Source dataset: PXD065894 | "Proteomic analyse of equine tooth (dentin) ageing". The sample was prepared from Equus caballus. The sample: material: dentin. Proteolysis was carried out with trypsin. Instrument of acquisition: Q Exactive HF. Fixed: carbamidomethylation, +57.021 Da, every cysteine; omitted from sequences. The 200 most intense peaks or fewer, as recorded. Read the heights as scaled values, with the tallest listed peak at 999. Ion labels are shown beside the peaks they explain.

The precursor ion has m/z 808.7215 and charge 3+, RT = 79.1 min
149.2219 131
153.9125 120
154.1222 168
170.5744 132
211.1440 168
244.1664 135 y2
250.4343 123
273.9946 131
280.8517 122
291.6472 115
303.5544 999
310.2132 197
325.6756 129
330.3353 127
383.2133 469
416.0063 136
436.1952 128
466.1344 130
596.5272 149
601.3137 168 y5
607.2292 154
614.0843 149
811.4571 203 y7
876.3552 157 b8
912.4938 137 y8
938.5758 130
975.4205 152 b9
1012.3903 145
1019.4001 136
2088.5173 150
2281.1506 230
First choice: DPPACYATVFDQFTPLVEEPK (fairly confident)
Mods: only the fixed ones | Calculated monoisotopic mass: 2423.1355 Da | Matched intensity: 17% | Bond coverage: 6 of 20 | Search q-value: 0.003 | Species: Equus caballus | Measured neutral mass: 2423.143 Da